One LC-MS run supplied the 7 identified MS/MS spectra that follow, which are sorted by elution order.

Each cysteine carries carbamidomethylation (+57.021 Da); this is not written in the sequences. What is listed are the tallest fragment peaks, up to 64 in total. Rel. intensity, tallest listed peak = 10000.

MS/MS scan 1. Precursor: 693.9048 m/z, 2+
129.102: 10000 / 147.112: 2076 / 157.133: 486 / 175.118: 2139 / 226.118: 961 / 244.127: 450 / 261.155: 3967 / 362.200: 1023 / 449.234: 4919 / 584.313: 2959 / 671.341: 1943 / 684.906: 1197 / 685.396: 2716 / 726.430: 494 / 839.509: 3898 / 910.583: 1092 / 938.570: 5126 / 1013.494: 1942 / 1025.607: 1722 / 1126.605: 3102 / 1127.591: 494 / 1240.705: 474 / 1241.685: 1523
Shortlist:
1. VRGGLGVSIVSTNK (90%)
Peak labels: 147.112 [y1] | 261.155 [y2] | 362.200 [y3] | 449.234 [y4] | 726.430 [b8] | 839.509 [b9] | 938.570 [b10] | 1025.607 [b11] | 1240.705 [b13] | 129.102 [y1-H2O] | 244.127 [y2-NH3] | 910.583 [a10] | 684.906 [precursor-H2O^2] | 685.396 [precursor-NH3^2]

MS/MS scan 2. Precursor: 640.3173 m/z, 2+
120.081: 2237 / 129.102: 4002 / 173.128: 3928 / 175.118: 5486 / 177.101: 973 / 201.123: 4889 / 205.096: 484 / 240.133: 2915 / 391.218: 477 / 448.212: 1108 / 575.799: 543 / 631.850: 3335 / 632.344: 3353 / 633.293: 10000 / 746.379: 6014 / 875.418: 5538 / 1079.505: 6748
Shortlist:
1. VTGFELGQSADR (99%)
Peak labels: 175.118 [y1] | 448.212 [y4] | 633.293 [y6] | 746.379 [y7] | 875.418 [y8] | 1079.505 [y10] | 201.123 [b2] | 240.133 [b3-H2O] | 173.128 [a2] | 177.101 [int(GF-CO)] | 205.096 [int(GF)] | 120.081 [immonium F]

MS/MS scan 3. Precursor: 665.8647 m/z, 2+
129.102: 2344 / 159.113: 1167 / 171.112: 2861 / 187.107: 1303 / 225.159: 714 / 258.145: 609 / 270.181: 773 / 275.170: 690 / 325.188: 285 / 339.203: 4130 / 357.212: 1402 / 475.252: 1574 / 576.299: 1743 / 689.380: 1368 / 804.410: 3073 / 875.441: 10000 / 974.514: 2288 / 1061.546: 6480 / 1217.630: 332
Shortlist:
1. LGVSVADLTAEQK (99%)
Peak labels: 275.170 [y2] | 475.252 [y4] | 576.299 [y5] | 689.380 [y6] | 804.410 [y7] | 875.441 [y8] | 974.514 [y9] | 1061.546 [y10] | 1217.630 [y12] | 171.112 [b2] | 270.181 [b3] | 357.212 [b4] | 129.102 [y1-H2O] | 258.145 [y2-NH3] | 339.203 [b4-H2O] | 159.113 [int(VS-CO)] | 187.107 [int(VS)]

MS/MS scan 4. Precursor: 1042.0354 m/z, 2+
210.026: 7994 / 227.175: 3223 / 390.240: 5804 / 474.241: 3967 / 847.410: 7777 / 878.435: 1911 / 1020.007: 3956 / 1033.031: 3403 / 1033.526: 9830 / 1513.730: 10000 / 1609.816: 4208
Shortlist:
1. LIYYPTVTREPFENQGR (90%)
Peak labels: 474.241 [y4] | 847.410 [y7] | 227.175 [b2] | 390.240 [b3] | 1609.816 [b13] | 1513.730 [y13-NH3] | 1033.031 [precursor-H2O^2] | 1033.526 [precursor-NH3^2]

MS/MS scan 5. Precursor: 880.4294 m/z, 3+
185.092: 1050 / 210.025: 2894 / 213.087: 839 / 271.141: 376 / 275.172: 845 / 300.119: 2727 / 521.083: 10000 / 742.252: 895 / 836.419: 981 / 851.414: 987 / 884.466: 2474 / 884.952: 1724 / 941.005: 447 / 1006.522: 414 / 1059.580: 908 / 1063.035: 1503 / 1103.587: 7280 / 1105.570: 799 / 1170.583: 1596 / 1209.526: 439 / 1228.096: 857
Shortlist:
1. SPDSQDEIWLVEHPAVFTQGQAGK (90%)
Peak labels: 275.172 [y3] | 836.419 [y8] | 1006.522 [y10] | 1103.587 [y11] | 884.466 [y16^2] | 941.005 [y17^2] | 1063.035 [y19^2] | 1170.583 [y21^2] | 1228.096 [y22^2] | 851.414 [y23^3] | 185.092 [b2] | 300.119 [b3] | 742.252 [b7-NH3] | 213.087 [int(PD)]

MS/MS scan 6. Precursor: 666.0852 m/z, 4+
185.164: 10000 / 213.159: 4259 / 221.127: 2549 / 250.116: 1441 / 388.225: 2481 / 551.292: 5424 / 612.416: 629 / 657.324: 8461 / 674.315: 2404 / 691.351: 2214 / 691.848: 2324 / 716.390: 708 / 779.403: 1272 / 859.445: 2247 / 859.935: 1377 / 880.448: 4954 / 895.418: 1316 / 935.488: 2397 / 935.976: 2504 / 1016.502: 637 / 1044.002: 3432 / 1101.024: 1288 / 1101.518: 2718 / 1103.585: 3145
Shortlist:
1. IVFTNGCFDILHAGHVTYLEQAR (90%)
Peak labels: 779.403 [y6] | 880.448 [y7] | 691.351 [y12^2] | 935.488 [y16^2] | 1044.002 [y18^2] | 1101.024 [y19^2] | 213.159 [b2] | 185.164 [a2] | 691.848 [y12^2 13C] | 1101.518 [y19^2 13C]

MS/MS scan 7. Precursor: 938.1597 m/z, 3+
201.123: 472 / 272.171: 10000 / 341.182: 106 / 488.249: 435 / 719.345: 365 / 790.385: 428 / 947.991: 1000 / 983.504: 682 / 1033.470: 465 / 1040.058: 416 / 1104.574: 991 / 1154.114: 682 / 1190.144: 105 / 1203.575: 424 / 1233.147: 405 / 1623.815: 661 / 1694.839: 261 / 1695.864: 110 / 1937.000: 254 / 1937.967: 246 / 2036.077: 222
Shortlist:
1. SLFSAVELAPRDPILGLNEAFNADPR (90%)
Peak labels: 272.171 [y2] | 719.345 [y6] | 790.385 [y7] | 1033.470 [y9] | 1203.575 [y11] | 947.991 [y17^2] | 983.504 [y18^2] | 1040.058 [y19^2] | 1104.574 [y20^2] | 1154.114 [y21^2] | 1233.147 [y23^2] | 201.123 [b2] | 1623.815 [y15-H2O] | 488.249 [b5-H2O]

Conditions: Source species: Pseudomonas putida KT2440. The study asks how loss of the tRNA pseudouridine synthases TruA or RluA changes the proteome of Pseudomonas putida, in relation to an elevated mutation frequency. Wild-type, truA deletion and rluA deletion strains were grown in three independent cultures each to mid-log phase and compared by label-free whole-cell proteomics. Conditions of this sample: strain: PaW85 (KT2440 isogenic); material: whole cells; genotype: wild type; medium: M9 glucose + casamino acids; time: mid-log phase. The protein sample was treated with trypsin for digestion. MS instrument: LTQ Orbitrap XL.